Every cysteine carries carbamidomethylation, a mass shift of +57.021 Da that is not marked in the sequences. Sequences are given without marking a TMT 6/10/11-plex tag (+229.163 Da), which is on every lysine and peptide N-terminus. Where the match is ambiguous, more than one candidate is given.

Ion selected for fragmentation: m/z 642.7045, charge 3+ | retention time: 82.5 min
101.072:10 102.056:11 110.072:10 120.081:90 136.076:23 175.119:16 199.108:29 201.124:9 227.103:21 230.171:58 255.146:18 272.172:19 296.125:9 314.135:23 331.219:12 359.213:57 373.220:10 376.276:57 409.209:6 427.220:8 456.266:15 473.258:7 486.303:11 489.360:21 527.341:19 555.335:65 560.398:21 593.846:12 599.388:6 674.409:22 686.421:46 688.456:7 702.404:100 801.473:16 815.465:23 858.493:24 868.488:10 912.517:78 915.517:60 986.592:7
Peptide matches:
* EPVFVGGVPESLLTPR (near certain, 99%)
Modified residues: only the fixed ones; Monoisotopic mass: 1925.0825 Da; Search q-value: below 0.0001; Protein match: Laminin subunit alpha-4 (Lama4, P97927); Organism: Mus musculus; Neutral mass: 1925.092 Da
Labelled peaks:
101.072 10 unknown
102.056 11 Imm-E
110.072 10 unknown
120.081 90 Imm-F
136.076 23 unknown
175.119 16 y1
199.108 29 internal TP
201.124 9 internal SL
227.103 21 internal PE
230.171 58 cleaved tag
255.146 18 y2-17
272.172 19 y2
296.125 9 internal PES-18
314.135 23 internal PES
331.219 12 a1
359.213 57 b1
373.220 10 y3
376.276 57 unknown
409.209 6 unknown
427.220 8 internal PESL
456.266 15 b2
473.258 7 unknown
486.303 11 y4
489.360 21 unknown
527.341 19 a3
555.335 65 b3
560.398 21 unknown
593.846 12 unknown
599.388 6 y5
674.409 22 a4
686.421 46 y6
688.456 7 unknown
702.404 100 b4
801.473 16 b5
815.465 23 y7
858.493 24 b6
868.488 10 unknown
912.517 78 y8
915.517 60 b7
986.592 7 unknown

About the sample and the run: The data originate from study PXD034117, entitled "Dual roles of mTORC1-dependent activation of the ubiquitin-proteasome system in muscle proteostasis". In terms of species, the sample is from Mus musculus. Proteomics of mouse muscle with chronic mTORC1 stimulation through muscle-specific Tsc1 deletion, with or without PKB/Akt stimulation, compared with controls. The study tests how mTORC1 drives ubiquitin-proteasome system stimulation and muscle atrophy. Gastrocnemius or tibialis anterior lysed in SDC, trypsin digested, TMT 10-plex labeled, high-pH fractionated into 12 fractions; nanoLC (EASY-nLC 1000, C18, 90 min gradient) on Q Exactive HF, HCD. The sample: material: skeletal muscle. Proteins were subjected to digestion with trypsin. The data come from Q Exactive HF.